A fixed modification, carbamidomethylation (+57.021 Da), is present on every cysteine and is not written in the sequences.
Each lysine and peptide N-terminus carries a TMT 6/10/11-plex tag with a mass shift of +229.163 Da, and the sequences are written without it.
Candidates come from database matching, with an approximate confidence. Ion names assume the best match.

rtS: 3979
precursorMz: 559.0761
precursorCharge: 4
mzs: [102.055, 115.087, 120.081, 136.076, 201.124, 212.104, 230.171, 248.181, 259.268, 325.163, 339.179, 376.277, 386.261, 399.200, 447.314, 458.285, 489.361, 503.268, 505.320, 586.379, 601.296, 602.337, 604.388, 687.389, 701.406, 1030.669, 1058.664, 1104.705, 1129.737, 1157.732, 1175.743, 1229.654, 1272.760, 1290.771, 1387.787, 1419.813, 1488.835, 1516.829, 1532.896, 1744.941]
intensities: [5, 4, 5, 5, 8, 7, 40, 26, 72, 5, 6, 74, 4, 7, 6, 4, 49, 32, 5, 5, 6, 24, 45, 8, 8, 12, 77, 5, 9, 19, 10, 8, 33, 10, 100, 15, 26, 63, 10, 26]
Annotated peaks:
376.277 → y1
489.361 → y2
604.388 → y3
1532.896 → y9
503.268 → b3
602.337 → b4
701.406 → b5
1058.664 → b6
1157.732 → b7
1272.760 → b8
1387.787 → b9
1516.829 → b10
1744.941 → b12
586.379 → y3-18
1030.669 → a6
1129.737 → a7
1488.835 → a10
687.389 → KVDD internal
102.055 → immonium E
230.171 → tag ion
Proposed peptides: {"ASDVVKVDDELDLK": "confident"}
Mods: only the fixed ones; Molecular formula: C90[13C]12H172N19[15N]3O32; Calculated mass: 2232.2822 Da; Protein: Small ribosomal subunit protein bS1 homolog (ypfD, P38494); Organism: Bacillus subtilis

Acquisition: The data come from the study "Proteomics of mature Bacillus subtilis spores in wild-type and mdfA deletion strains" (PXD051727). Source species: Bacillus subtilis PY79. Conditions of this sample: strain: PY79; material: mature spores; extract: high pH reversed-phase peptide fraction; fraction: 1. The digest was prepared with trypsin. MS/MS acquired on Orbitrap Fusion.